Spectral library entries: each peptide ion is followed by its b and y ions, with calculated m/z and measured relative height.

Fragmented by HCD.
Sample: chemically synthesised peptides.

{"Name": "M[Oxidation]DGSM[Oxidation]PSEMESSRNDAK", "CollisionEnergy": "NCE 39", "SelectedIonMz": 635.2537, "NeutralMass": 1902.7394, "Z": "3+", "productMz": [147.113,218.150,263.070,675.801,690.353,777.385,906.428,1037.468,1166.511,1253.543,1350.595], "height": [826,999,723,307,302,683,379,298,225,263,263], "ann": ["y1","y2","b2","y12(2+)","y6","y7","y8","y9","y10","y11","y12"]}

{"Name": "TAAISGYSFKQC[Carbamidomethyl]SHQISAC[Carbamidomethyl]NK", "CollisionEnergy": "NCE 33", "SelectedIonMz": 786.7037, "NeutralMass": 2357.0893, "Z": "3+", "productMz": [147.113,173.092,244.129,261.156,357.213,421.186,444.245,479.232,492.223,579.255,602.763,692.340,730.840,804.375,820.398,833.886,847.891,929.422,957.457,957.933,969.462,1001.449,1044.489,1049.478,1057.991,1093.510,1129.028,1204.520,1332.578,1460.673], "height": [57,659,999,134,61,166,34,13,92,304,12,152,75,126,92,15,169,90,63,224,13,589,37,39,118,130,13,69,49,30], "ann": ["y1","b2","b3","y2","b4","y3","b5","y8(2+)","y4","y5","y10(2+)","y6","y12(2+)","y13(2+)","y7","b15(2+)","y14(2+)","y15(2+)","y8","y16(2+)","b18(2+)","y17(2+)","y9","b19(2+)","y18(2+)","y19(2+)","y20(2+)","y10","y11","y12"]}

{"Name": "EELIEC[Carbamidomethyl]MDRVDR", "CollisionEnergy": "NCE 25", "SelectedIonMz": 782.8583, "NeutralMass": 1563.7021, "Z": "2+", "productMz": [175.119,259.092,290.146,372.177,389.214,476.210,485.261,540.732,545.315,597.274,614.303,653.816,660.342,718.337,951.414,1020.401,1176.502,1275.571,1390.598], "height": [999,169,62,247,64,276,65,51,505,54,94,442,18,322,38,166,100,43,609], "ann": ["y1","b2","y2","b3","y3","y7(2+)","b4","y8(2+)","y4","y9(2+)","b5","y10(2+)","y5","y11(2+)","y7","b8","b9","b10","b11"]}

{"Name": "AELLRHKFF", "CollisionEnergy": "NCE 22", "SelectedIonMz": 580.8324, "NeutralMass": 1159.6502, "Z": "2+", "productMz": [166.086,201.087,313.155,314.171,424.250,424.759,441.250,480.793,498.293,545.314,578.309,583.356,720.415,734.410,847.494,848.510,960.578], "height": [61,53,211,56,17,536,60,186,999,29,30,57,91,64,51,249,65], "ann": ["y1","b2","y2","b3","y6(2+)","b7(2+)","y3","y7(2+)","b8(2+)","y8(2+)","y4","b5","b6","y5","y6","b7","y7"]}

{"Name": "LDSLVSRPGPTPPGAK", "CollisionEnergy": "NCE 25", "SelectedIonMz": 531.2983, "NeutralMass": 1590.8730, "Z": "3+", "productMz": [147.113,229.118,316.150,386.222,411.229,429.234,469.277,489.280,528.303,532.796,582.330,638.872,682.388,739.902,821.452], "height": [54,327,125,9,78,37,39,30,18,490,868,215,999,399,35], "ann": ["y1","b2","b3","b7(2+)","y9(2+)","b4","y5","y10(2+)","b5","y11(2+)","y12(2+)","y13(2+)","y14(2+)","y15(2+)","y9"]}

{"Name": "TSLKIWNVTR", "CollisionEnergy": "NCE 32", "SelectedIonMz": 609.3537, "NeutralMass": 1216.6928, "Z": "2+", "productMz": [175.119,189.087,276.167,302.171,375.235,430.266,458.772,489.278,515.314,543.350,558.830,675.357,729.429,788.441,843.472,916.536,1029.620,1116.652], "height": [95,140,43,36,32,75,277,181,148,171,102,902,19,999,7,378,100,7], "ann": ["y1","b2","y2","b3","y3","b4","y7(2+)","y4","y8(2+)","b5","y9(2+)","y5","b6","y6","b7","y7","y8","y9"]}

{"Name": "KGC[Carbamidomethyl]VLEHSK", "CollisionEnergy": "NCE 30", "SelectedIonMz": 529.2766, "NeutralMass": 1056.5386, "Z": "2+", "productMz": [147.113,186.124,234.145,346.154,371.204,412.708,436.718,445.223,456.224,465.229,500.246,558.307,613.330,687.349,712.399,824.408,872.429,911.440,929.451], "height": [539,122,521,83,342,281,42,101,395,233,174,74,209,241,184,427,208,314,999], "ann": ["y1","b2","y2","b3","y3","b7(2+)","y7(2+)","b4","b8(2+)","y8(2+)","y4","b5","y5","b6","y6","b7","y7","b8","y8"]}

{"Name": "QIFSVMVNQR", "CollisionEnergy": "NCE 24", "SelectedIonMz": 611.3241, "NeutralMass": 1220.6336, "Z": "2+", "productMz": [175.119,242.150,303.178,373.703,389.218,417.219,417.220,476.250,490.753,516.289,575.319,647.329,746.398,833.430,980.498], "height": [71,362,29,29,104,292,292,202,118,349,31,999,321,480,987], "ann": ["y1","b2","y2","y6(2+)","b3","y7(2+)","y3","b4","y8(2+)","y4","b5","y5","y6","y7","y8"]}

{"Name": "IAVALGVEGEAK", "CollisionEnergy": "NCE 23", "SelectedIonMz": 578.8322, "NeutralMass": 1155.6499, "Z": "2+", "productMz": [147.113,185.128,284.197,355.234,468.318,486.772,533.257,632.325,689.346,802.430,873.468,972.536], "height": [145,711,409,394,499,260,147,219,999,467,529,249], "ann": ["y1","b2","b3","b4","b5","y10(2+)","y5","y6","y7","y8","y9","y10"]}

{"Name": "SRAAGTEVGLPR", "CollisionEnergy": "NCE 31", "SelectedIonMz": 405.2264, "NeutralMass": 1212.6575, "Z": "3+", "productMz": [136.589,158.092,175.119,193.132,244.140,271.176,272.172,272.646,315.178,337.167,385.256,386.215,386.222,442.277,541.346,544.284,670.388,673.326,772.395,829.416], "height": [8,16,94,5,19,15,209,6,16,5,66,36,36,999,307,144,38,530,4,37], "ann": ["y2(2+)","b3(2+)","y1","y3(2+)","b2","y5(2+)","y2","b6(2+)","b3","b7(2+)","y3","b4","y7(2+)","y4","y5","b6","y6","b7","b8","b9"]}